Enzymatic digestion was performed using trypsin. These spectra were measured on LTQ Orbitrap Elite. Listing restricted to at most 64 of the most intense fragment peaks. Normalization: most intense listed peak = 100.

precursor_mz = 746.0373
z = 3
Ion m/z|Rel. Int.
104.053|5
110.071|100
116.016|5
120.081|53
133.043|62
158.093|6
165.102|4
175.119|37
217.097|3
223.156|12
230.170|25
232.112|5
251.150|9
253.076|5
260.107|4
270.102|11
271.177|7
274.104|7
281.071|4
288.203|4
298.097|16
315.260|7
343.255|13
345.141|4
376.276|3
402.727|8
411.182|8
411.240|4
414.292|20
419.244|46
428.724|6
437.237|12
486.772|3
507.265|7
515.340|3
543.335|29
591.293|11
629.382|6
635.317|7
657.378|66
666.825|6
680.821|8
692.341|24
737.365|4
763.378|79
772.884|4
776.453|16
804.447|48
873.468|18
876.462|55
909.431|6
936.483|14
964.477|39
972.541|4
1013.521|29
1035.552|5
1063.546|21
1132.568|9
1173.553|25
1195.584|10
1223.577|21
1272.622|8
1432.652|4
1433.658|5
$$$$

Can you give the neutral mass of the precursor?
2235.090 Da; that is (m/z − 1.00728) times 3.

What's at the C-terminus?
Arginine (R).

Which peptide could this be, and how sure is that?
1. (tmt)-LAENFC(cam)VC(cam)HLATGDMLR (near certain)

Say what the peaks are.
Imm-H (110.071), y7 (763.378), b4 (657.378), Imm-C(cam) (133.043), y8 (876.462), Imm-F (120.081), b5 (804.447), y3 (419.244), b6 (964.477), y1 (175.119), b3 (543.335), y9 (1013.521), intact tag (230.170), y10 (1173.553), y6 (692.341), b8 (1223.577), b7 (1063.546), b2 (414.292), a5 (776.453), int. C(cam)H (298.097), a6 (936.483), b1 (343.255), int. HL-CO (223.156), int. C(cam)H-CO (270.102), y5 (591.293), a8 (1195.584), int. HL (251.150), b9++ (680.821), int. C(cam)HL (411.182), y11 (1272.622), a1 (315.260), int. TGD (274.104), y9++ (507.265), y2-NH3 (271.177), a4 (629.382), y1-NH3 (158.093), b14++ (909.431), int. C(cam)V-CO (232.112), a7 (1035.552), Imm-M (104.053), y12 isotope (1433.658), y12 (1432.652), b11++ (772.884), y2 (288.203), int. C(cam)V (260.107), int. ATGD (345.141), b10++ (737.365), a3 (515.340)

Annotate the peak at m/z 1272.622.
The ion at m/z 1272.622 is y11, corresponding to the last 11 residues (VCHLATGDMLR), charge 1+.

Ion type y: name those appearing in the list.
y1, y2, y3, y5, y6, y7, y8, y9, y10, y11 and y12.